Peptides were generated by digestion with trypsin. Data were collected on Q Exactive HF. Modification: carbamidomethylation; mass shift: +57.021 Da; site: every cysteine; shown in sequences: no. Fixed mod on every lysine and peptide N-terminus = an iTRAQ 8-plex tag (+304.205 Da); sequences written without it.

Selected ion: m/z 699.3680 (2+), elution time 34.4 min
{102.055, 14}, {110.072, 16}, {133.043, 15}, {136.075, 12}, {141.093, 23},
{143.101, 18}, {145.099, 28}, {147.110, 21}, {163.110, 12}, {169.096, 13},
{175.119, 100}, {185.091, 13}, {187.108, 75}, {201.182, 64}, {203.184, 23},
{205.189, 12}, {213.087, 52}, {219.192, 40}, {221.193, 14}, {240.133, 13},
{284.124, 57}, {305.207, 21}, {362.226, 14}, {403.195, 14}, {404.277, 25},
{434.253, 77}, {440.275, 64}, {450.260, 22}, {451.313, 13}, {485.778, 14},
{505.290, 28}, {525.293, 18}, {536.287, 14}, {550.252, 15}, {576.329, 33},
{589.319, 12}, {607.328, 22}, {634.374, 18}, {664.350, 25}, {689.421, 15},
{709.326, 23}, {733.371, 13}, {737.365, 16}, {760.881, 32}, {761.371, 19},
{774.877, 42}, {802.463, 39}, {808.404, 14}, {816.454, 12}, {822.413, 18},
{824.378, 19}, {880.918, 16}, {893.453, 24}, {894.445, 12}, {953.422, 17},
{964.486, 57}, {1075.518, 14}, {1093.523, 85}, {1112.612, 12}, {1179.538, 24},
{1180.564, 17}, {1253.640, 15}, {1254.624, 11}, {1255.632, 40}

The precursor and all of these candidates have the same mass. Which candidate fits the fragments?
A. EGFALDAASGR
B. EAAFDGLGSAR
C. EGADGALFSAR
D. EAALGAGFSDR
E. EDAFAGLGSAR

D; EAALGAGFSDR. Matched ions (b and y): 3 for A, 7 for B, 3 for C, 9 for D and 3 for E.

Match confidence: 0.99
Ions assigned:
m/z 102.055: imm E
m/z 175.119: y1
m/z 403.195: y8-NH3 2+
m/z 434.253: b1
m/z 505.290: b2
m/z 576.329: b3
m/z 689.421: b4
m/z 709.326: y7
m/z 822.413: y8
m/z 893.453: y9
m/z 964.486: y10